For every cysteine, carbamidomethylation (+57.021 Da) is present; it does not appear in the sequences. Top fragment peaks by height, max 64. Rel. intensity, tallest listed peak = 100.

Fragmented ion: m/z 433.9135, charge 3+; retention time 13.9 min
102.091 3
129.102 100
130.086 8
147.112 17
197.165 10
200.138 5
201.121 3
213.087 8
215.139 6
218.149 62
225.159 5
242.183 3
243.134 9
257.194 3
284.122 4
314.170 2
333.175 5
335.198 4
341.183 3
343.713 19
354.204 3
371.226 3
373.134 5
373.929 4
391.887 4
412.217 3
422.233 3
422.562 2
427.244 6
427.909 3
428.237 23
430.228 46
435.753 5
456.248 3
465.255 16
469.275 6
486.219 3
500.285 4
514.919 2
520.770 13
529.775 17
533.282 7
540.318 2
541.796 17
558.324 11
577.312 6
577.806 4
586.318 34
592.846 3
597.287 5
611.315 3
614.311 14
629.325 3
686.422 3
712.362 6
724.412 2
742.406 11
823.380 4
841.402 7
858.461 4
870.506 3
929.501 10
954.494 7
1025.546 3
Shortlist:
1. KLEAGDKKPDAK (firm, 99%)
Modified residues: none
Elemental formula: C56H98N16O19
Explained intensity: 88%
Cleavages seen: 10 of 11
Stretches of unproven order: G5-D6
Ion assignments:
y1-H2O: 129.10
y1-NH3: 130.09
y1: 147.11
y2-H2O: 200.14
y2-NH3: 201.12
internal PD: 213.09
internal LE-CO: 215.14
y2: 218.15
b2-NH3: 225.16
b2: 242.18
internal LE: 243.13
internal KK: 257.19
internal PDA: 284.12
internal LEA: 314.17
y3: 333.18
y6-NH3(2+): 335.20
internal KPD: 341.18
y6(2+): 343.71
b3-NH3: 354.20
b3: 371.23
internal EAGD: 373.13
y4-H2O: 412.22
b8-NH3(2+): 427.24
parent-H2O(3+): 427.91
parent-NH3(3+): 428.24
y4: 430.23
b8(2+): 435.75
y9-H2O(2+): 456.25
y9(2+): 465.26
internal DKKP: 469.28
y10-H2O(2+): 520.77
y10(2+): 529.78
b10-NH3(2+): 533.28
y5-H2O: 540.32
b10(2+): 541.80
y5: 558.32
b11(2+): 577.31
y11-NH3(2+): 577.81
y11(2+): 586.32
b6-NH3: 597.29
b6: 614.31
y6: 686.42
b7: 742.41
y8: 858.46
b8: 870.51
y9: 929.50

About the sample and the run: Organism of origin: Homo sapiens. The spectra were recorded with HCD fragmentation.